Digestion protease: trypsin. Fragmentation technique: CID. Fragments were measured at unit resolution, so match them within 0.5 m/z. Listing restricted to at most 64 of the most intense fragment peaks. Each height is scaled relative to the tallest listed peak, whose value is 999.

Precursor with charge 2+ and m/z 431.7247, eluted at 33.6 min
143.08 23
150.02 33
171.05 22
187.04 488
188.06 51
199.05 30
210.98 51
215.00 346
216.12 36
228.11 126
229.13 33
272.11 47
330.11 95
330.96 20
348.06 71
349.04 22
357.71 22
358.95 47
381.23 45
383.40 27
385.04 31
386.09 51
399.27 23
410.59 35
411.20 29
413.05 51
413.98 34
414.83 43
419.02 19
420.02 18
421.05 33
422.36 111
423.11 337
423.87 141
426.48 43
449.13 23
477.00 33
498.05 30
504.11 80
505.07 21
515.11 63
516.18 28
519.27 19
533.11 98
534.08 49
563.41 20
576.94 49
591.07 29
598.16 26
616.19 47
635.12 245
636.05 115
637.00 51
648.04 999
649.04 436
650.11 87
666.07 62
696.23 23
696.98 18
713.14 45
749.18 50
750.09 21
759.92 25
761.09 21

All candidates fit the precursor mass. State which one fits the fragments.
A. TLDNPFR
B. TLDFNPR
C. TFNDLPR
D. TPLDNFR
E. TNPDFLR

Answer: B, TLDFNPR.

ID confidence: strong
Peaks accounted for: 187.04 is a2, 215.00 is b2, 272.11 is y2, 330.11 is b3, 386.09 is y3, 422.36 is precursor-18^2+, 477.00 is b4, 533.11 is y4, 591.07 is b5, 648.04 is y5, 649.04 is y5 isotope